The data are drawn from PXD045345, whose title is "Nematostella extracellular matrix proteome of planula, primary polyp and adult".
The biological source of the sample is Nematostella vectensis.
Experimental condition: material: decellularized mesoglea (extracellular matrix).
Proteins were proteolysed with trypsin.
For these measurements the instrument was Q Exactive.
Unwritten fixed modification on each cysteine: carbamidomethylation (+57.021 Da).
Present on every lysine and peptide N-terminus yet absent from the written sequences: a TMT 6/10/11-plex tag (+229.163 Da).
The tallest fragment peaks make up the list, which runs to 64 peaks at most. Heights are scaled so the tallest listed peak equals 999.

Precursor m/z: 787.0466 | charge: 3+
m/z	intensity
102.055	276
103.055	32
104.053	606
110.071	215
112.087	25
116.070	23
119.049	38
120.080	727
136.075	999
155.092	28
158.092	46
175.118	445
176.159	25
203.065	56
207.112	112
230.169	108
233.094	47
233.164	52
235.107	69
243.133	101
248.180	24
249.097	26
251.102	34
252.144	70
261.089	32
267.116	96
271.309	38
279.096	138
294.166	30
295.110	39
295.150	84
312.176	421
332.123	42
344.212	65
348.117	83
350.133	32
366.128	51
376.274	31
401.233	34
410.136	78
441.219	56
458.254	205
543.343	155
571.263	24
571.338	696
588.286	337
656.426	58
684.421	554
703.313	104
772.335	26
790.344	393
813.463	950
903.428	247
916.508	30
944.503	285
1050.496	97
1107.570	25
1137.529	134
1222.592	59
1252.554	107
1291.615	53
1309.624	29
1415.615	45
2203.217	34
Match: NGGLLEMYDSFLSDFEHR
Probability correct: 99%
PTMs: only the fixed ones
Chemical formula: C102[13C]4H156N25[15N]O33S
Monoisotopic mass: 2358.1153 Da
Precursor error: +1.1 ppm
Bonds covered: 17 of 17
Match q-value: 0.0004
Protein match: 26S proteasome non-ATPase regulatory subunit 13 (NEMVEDRAFT_v1g79078, A7RF73)
Organism: Nematostella vectensis
Measured neutral mass: 2358.118 Da
Assignments: 136.075 [Y immonium] | 813.463 [b6] | 120.080 [F immonium] | 571.338 [b4] | 104.053 [M immonium] | 684.421 [b5] | 175.118 [y1] | 312.176 [y2] | 790.344 [y6] | 588.286 [y4] | 944.503 [b7] | 102.055 [E immonium] | 903.428 [y7] | 110.071 [H immonium] | 458.254 [b3] | 543.343 [a4] | 279.096 [internal-YD] | 1137.529 [y9] | 207.112 [internal-SF-CO] | 230.169 [intact tag] | 1252.554 [y10] | 703.313 [y5] | 243.133 [internal-LE] | 1050.496 [y8] | 267.116 [internal-MY-CO] | 295.150 [y2-NH3] | 348.117 [internal-YDS-H2O] | 410.136 [internal-MYD] | 235.107 [internal-SF] | 344.212 [b1] | 1222.592 [b9] | 656.426 [a5] | 441.219 [y3] | 203.065 [internal-DS] | 1291.615 [b10-H2O] | 366.128 [internal-YDS] | 233.094 [internal-EM-CO] | 158.092 [y1-NH3] | 1415.615 [y11] | 332.123 [internal-DSF-H2O] | 295.110 [internal-MY] | 401.233 [b2] | 251.102 [internal-YD-CO] | 350.133 [internal-DSF] | 261.089 [internal-EM] | 916.508 [a7] | 294.166 [y2-H2O] | 1309.624 [b10] | 772.335 [y6-H2O] | 112.087 [R-NH3 immonium] | 1107.570 [b8] | 571.263 [y4-NH3]